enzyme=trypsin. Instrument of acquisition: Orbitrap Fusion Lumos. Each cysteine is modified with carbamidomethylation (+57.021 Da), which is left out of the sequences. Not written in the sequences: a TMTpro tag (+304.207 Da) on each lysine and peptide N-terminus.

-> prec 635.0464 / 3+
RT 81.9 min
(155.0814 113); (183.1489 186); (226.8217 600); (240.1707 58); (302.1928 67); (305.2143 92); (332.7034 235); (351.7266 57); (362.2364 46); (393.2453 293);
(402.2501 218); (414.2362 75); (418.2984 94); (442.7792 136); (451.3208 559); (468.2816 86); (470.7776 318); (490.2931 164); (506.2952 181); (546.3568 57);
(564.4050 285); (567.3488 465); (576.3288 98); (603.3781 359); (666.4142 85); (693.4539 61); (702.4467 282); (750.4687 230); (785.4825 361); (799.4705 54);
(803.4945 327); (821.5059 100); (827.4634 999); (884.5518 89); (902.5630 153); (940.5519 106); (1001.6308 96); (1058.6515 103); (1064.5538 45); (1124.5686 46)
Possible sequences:
  YVPYIAAAGELK (0.99)
Elemental formula: C78[13C]14H145N15[15N]4O23; Calculated mass: 1902.1112 Da; Mass error: +3.2 ppm; Matched intensity: 46%; Bonds covered: 9 of 11; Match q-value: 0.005; Species: Bdellovibrio bacteriovorus; Observed mass: 1902.117 Da; Termini: one end was not made by the enzyme; Stretches of unproven order: P3-Y4
Peak assignments:
(155.0814 113) = ?; (183.1489 186) = ?; (226.8217 600) = ?; (240.1707 58) = ?; (302.1928 67) = ?; (305.2143 92) = intact tag; (332.7034 235) = ?; (351.7266 57) = ?; (362.2364 46) = ?; (393.2453 293) = ?;
(402.2501 218) = y_5-H2O 2+; (414.2362 75) = ?; (418.2984 94) = ?; (442.7792 136) = ?; (451.3208 559) = y_1; (468.2816 86) = b_1; (470.7776 318) = ?; (490.2931 164) = ?; (506.2952 181) = ?; (546.3568 57) = ?;
(564.4050 285) = y_2; (567.3488 465) = b_2; (576.3288 98) = ?; (603.3781 359) = ?; (666.4142 85) = ?; (693.4539 61) = y_3; (702.4467 282) = ?; (750.4687 230) = y_4; (785.4825 361) = ?; (799.4705 54) = a_4;
(803.4945 327) = y_5-H2O; (821.5059 100) = y_5; (827.4634 999) = b_4; (884.5518 89) = ?; (902.5630 153) = ?; (940.5519 106) = b_5; (1001.6308 96) = ?; (1058.6515 103) = y_8-H2O; (1064.5538 45) = ?; (1124.5686 46) = ?